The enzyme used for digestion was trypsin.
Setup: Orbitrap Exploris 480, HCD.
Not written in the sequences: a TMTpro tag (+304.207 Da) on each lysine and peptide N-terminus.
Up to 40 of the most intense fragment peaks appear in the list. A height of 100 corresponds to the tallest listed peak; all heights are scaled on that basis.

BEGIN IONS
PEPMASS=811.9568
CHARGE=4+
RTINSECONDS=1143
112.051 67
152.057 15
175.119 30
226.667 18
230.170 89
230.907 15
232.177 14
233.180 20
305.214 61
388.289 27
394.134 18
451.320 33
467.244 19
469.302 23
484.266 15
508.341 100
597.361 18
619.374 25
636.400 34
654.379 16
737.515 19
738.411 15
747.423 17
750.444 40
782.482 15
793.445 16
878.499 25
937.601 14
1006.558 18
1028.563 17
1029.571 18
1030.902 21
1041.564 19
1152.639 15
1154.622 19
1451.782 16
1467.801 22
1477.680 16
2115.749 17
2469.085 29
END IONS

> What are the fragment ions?
  451.320 y1
  508.341 y2
  636.400 y3
  750.444 y4
  878.499 y5
  1006.558 y7
  1154.622 y17²⁺
  737.515 b1
  937.601 b3
  469.302 b3²⁺
  597.361 b6²⁺
  654.379 b7²⁺
  619.374 y3-NH3
  738.411 b9-NH3²⁺
  305.214 cleaved tag

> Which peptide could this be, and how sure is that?
KAEGAQNQGQKGEGAQNQGK
Posterior probability: 99%
Other possibilities: none

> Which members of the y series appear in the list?
y1, y2, y3, y4, y5, y7 and y17.